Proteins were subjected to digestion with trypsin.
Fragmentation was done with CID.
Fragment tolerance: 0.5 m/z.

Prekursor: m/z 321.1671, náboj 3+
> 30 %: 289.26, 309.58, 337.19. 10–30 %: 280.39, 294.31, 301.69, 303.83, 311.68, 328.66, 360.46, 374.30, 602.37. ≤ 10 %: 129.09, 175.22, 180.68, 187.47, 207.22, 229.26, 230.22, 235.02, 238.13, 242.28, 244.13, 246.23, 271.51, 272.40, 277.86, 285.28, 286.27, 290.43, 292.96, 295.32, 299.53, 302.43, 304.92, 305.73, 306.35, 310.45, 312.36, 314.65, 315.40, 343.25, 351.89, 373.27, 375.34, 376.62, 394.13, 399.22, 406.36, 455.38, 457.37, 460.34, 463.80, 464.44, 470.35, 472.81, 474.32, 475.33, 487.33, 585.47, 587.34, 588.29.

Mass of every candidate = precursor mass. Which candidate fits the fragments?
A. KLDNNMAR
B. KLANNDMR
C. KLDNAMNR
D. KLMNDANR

Final answer: D, KLMNDANR.

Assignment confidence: 99%
Marked peaks: y1 at 175.22, y3(2+) at 180.68, y4(2+) at 238.13, b2 at 242.28, y2 at 289.26, b5(2+) at 301.69, b6(2+) at 337.19, y3 or y6(2+) at 360.46, b3 at 373.27, y4 at 475.33, b4 at 487.33, b5 at 602.37